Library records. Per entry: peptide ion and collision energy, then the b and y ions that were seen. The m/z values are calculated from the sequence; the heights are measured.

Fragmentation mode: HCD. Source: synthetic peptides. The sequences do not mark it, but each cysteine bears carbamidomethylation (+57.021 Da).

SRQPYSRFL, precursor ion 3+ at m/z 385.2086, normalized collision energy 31
132.102 8 y1
186.603 3 b3 2+
244.140 47 b2
279.170 8 y2
372.199 100 b3
435.271 5 y3
438.228 5 b7 2+
522.303 95 y4
685.367 23 y5
782.420 4 y6

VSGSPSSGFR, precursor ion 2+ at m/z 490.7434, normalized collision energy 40
175.119 21 y1
187.108 32 b2
244.129 3 b3
322.187 2 y2
325.666 23 y6 2+
331.161 3 b4
369.182 2 y7 2+
379.209 8 y3
466.241 18 y4
553.273 33 y5
650.326 100 y6
737.358 13 y7
794.379 73 y8
881.411 92 y9

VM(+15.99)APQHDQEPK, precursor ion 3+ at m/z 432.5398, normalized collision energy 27
147.113 12 y1
244.166 41 y2
247.111 23 b2
318.148 6 b3
377.180 7 y6 2+
489.736 66 y8 2+
501.267 9 y4
525.254 100 y9 2+
598.772 64 y10 2+
616.294 11 y5
753.353 14 y6
978.464 11 y8

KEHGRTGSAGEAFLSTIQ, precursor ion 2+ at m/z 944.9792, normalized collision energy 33
147.076 69 y1
258.145 5 b2
260.160 39 y2
361.208 4 y3
395.204 9 b3
448.240 6 y4
452.225 1 b4
491.247 2 b10 2+
555.768 24 b11 2+
561.324 2 y5
591.286 73 b12 2+
608.326 5 b5
664.821 100 b13 2+
709.374 3 b6
721.363 83 b14 2+
764.879 29 b15 2+
766.395 4 b7
815.403 27 b16 2+
816.410 11 y16 2+
871.945 19 b17 2+
981.486 3 b10
1110.529 14 b11
1181.566 13 b12
1328.634 10 b13
1441.718 4 b14

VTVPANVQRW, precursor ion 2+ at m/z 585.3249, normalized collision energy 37
201.123 15 b2
205.097 1 y1
361.198 3 y2
435.733 21 y7 2+
485.267 1 y8 2+
489.257 7 y3
588.325 7 y4
702.368 25 y5
773.405 29 y6
870.458 100 y7
969.526 9 y8
1070.574 3 y9

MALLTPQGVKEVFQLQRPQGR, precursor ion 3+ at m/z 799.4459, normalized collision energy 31
175.119 3 y1
203.085 19 b2
316.169 26 b3
360.199 6 y3
429.253 4 b4
457.252 1 y4
530.301 4 b5
614.849 2 y10 2+
679.370 2 y11 2+
743.418 4 y12 2+
821.463 7 y14 2+
885.492 4 y15 2+
934.018 100 y16 2+
984.542 35 y17 2+
1041.084 17 y18 2+
1097.626 4 y19 2+

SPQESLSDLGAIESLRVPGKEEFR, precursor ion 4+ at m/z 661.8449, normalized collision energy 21
175.119 1 y1
185.092 13 b2
226.119 1 y3 2+
290.640 1 y4 2+
313.151 4 b3
322.187 10 y2
354.687 1 y5 2+
431.725 8 y7 2+
442.193 15 b4
451.230 2 y3
482.928 5 y12 3+
520.623 30 y13 3+
529.225 5 b5
544.302 12 y14 3+
559.309 6 y9 2+
563.309 27 y15 3+
580.273 4 y4
601.004 14 y16 3+
639.346 12 y17 3+
642.309 6 b6
659.367 45 y11 2+
668.357 25 y18 3+
706.051 14 y19 3+
723.889 100 y12 2+
735.062 32 y20 3+
765.389 1 y6
775.064 9 b22 3+
778.076 26 y21 3+
780.431 44 y13 2+
815.949 11 y14 2+
820.763 21 y22 3+
842.431 1 b16 2+
891.965 5 b17 2+
901.002 3 y16 2+
957.452 3 b9
958.515 4 y17 2+
1002.031 3 y18 2+
1014.474 10 b10
1085.511 18 b11
1198.595 1 b12

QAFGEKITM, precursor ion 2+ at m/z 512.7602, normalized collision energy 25
150.058 79 y1
200.103 39 b2
251.106 100 y2
347.171 17 b3
364.190 3 y3
413.212 37 y7 2+
438.235 14 b8 2+
492.285 29 y4
533.235 2 b5
621.328 14 y5
661.330 4 b6
678.349 75 y6
774.414 19 b7
825.417 85 y7
875.462 16 b8
896.455 13 y8

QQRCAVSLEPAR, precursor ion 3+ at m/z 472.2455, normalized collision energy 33
172.108 2 y3 2+
175.119 30 y1
246.156 5 y2
287.132 8 b4 2+
322.650 13 b5 2+
343.209 90 y3
413.226 5 b3
415.701 4 b7 2+
472.243 46 b8 2+
573.256 6 b4
579.806 8 y10 2+
585.336 28 y5
620.809 2 b11 2+
643.835 8 y11 2+
644.293 28 b5
672.367 100 y6
743.362 9 b6
771.436 10 y7
830.394 9 b7

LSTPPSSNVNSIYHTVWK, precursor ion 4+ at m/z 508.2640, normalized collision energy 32
147.113 100 y1
201.123 20 b2
333.192 37 y2
335.687 9 y5 2+
417.219 36 y6 2+
432.261 11 y3
473.761 25 y7 2+
517.277 68 y8 2+
533.308 37 y4
574.298 96 y9 2+
623.833 25 y10 2+
670.367 43 y5
680.854 10 y11 2+
724.370 7 y12 2+
749.370 22 b14 2+
799.894 6 b15 2+
816.412 15 y14 2+
833.430 84 y6
946.515 23 y7
1033.547 11 y8
1147.589 11 y9

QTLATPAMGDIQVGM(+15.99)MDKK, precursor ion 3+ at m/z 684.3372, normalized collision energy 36
147.113 100 y1
230.114 29 b2
275.208 79 y2
343.198 18 b3
521.275 18 y4
725.332 66 y6
768.865 51 y14 2+
824.400 57 y7
871.434 60 b9
952.459 27 y8
1237.592 21 y11
1368.632 16 y12